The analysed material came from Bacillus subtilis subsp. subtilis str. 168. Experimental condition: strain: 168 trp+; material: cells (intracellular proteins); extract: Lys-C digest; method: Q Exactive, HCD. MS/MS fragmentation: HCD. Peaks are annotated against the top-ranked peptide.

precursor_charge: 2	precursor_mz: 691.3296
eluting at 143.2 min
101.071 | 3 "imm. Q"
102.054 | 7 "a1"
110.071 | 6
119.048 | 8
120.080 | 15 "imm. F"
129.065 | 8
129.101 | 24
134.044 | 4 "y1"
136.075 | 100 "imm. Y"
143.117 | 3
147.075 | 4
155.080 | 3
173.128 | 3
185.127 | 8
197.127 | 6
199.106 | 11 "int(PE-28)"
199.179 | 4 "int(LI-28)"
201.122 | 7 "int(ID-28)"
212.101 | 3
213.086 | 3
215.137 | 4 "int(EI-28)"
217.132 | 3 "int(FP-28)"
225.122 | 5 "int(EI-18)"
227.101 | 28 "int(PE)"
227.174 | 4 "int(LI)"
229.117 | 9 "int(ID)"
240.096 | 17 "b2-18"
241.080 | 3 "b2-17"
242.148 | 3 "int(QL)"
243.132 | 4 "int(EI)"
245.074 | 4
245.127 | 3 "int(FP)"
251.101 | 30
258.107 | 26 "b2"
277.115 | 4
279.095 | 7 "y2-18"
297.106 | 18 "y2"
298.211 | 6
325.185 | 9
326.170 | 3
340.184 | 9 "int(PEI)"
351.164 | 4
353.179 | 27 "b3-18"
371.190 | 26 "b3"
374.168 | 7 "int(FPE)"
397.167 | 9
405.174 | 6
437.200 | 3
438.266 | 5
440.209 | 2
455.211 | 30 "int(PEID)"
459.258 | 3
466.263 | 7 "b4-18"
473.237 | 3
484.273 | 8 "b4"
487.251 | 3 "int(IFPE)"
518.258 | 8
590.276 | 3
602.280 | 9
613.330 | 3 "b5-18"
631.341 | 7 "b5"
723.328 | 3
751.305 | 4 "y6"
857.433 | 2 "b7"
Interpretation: EQLIFPEIDYD
Chance of being right: 99%
PTMs: none | Chemical formula: C64H92N12O22 | Calculated mass: 1380.6449 Da | Bonds covered: 7 of 10 | Taxon: Bacillus subtilis | Peptide ends: one end was not made by the enzyme | Order not fixed by the main ion series: E1-Q2, P6-E7, I8-D9